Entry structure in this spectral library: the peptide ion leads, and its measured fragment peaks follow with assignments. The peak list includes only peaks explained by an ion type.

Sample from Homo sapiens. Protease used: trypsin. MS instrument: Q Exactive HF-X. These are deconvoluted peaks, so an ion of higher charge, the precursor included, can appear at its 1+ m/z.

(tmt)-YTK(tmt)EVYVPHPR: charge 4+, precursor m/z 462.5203
110.072 100 H immonium
136.076 32 Y immonium
158.093 10 y1-17
175.120 34 y1
230.171 55 cleaved tag
255.146 10 y2-17
272.172 17 y2
426.274 12 b3^2
506.285 30 y4
980.585 56 b4
1051.659 18 a5
1079.652 48 b5
1242.717 10 b6
Certainty: high, 99%

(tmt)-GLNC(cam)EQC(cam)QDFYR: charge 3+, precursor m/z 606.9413
101.071 16 Q immonium
102.055 38 E immonium
120.081 19 F immonium
133.043 47 C(cam) immonium
136.076 27 Y immonium
158.093 11 y1-17
175.120 60 y1
230.171 69 cleaved tag
287.193 30 b1
321.157 16 y2-17
338.183 23 y2
372.282 21 a2
400.277 63 b2
404.124 13 internal-NC(cam)E
485.252 50 y3
486.326 15 a3
514.320 100 b3
600.277 19 y4
646.356 25 a4
674.351 26 b4
711.311 14 y5-17
728.339 18 y5
775.399 16 a5
803.395 18 b5
888.370 12 y6
999.403 12 y7-17
1016.429 10 y7
Certainty: high, 99%